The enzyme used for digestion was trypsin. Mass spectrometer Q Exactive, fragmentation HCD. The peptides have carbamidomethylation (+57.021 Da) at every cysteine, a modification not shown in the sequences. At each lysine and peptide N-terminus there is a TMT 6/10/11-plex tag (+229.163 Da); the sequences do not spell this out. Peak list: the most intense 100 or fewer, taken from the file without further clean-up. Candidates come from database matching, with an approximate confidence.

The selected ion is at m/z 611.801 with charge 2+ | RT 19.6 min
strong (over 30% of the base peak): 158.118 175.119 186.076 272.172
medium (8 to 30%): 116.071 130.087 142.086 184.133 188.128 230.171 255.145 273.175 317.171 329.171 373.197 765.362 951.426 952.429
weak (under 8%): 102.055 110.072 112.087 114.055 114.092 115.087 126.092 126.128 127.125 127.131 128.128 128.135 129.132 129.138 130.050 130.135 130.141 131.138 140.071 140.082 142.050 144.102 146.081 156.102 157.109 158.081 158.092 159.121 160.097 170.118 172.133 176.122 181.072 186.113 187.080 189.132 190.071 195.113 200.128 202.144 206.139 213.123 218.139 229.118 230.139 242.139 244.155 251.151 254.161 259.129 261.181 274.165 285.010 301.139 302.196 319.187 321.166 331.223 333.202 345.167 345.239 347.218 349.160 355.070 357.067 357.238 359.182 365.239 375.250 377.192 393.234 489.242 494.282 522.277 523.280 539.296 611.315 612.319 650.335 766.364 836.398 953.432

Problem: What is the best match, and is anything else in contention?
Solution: YEQDADPR
P(correct): 99%
Other possibilities: none found

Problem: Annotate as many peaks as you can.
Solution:
102.055  immonium E
112.087  immonium R-NH3
126.128  tag reporter
127.125  tag reporter
127.131  tag reporter
128.128  tag reporter
128.135  tag reporter
129.132  tag reporter
129.138  tag reporter
130.135  tag reporter
130.141  tag reporter
131.138  tag reporter
157.109  y1-H2O+
158.092  y1-NH3+
175.119  y1+
176.122  y1+ isotope
230.171  intact tag
254.161  y2-H2O+
255.145  y2-NH3+
272.172  y2+
273.175  y2+ isotope
365.239  a1+
393.234  b1+
494.282  a2+
522.277  b2+
523.280  b2+ isotope
650.335  b3+
765.362  b4+
766.364  b4+ isotope
836.398  b5+
951.426  b6+
952.429  b6+ isotope
953.432  b6+ 2nd isotope